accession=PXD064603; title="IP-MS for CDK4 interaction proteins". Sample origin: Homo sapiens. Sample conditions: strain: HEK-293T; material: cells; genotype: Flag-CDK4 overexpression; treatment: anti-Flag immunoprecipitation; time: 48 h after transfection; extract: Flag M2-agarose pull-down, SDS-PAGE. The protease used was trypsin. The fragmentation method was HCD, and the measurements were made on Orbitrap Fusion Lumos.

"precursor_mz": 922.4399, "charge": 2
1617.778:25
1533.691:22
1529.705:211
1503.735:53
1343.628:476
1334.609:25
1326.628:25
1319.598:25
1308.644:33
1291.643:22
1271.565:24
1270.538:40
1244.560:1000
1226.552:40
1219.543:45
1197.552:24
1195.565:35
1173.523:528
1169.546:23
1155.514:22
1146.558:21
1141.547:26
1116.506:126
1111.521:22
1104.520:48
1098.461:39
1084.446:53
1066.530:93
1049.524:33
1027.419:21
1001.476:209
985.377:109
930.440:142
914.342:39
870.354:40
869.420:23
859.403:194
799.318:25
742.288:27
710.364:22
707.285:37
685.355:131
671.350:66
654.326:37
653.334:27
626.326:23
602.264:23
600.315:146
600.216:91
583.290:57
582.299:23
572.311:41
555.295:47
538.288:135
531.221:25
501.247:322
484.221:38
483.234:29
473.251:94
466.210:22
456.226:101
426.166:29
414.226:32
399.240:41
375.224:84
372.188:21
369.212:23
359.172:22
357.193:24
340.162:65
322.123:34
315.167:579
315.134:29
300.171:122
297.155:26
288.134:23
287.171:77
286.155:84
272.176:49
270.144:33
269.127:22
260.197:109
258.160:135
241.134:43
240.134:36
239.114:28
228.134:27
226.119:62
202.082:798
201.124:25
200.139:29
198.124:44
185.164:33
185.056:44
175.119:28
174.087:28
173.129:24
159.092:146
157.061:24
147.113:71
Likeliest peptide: SNIWVAGDAAC[+71.0371]FYDIK
P(correct): 90%
Modified residues: propionamide on C11
Formula: C84H122N20O25S
Monoisotopic mass: 1842.8611 Da
Matched intensity: 77%
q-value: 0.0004
Neutral mass: 1842.865 Da
Residues whose order the peaks leave open: S1-N2
Peaks accounted for:
147.113	y1
260.197	y2
375.224	y3
538.288	y4
685.355	y5
859.403	y6
930.440	y7
1001.476	y8
1116.506	y9
1173.523	y10
1244.560	y11
1343.628	y12
1529.705	y13
202.082	b2
315.167	b3
501.247	b4
600.315	b5
671.350	b6
1155.514	y10-H2O
1226.552	y11-H2O
185.056	b2-NH3
297.155	b3-H2O
483.234	b4-H2O
484.221	b4-NH3
582.299	b5-H2O
583.290	b5-NH3
654.326	b6-NH3
710.364	b7-H2O
174.087	a2
287.171	a3
473.251	a4
200.139	internal NI-CO
228.134	internal NI
258.160	internal WV-CO
272.176	internal IW-CO
286.155	internal WV
300.171	internal IW
322.123	internal C[+71.0371]F
357.193	internal WVA
399.240	internal IWV
426.166	internal FYD
600.216	internal C[+71.0371]FYD
159.092	W immonium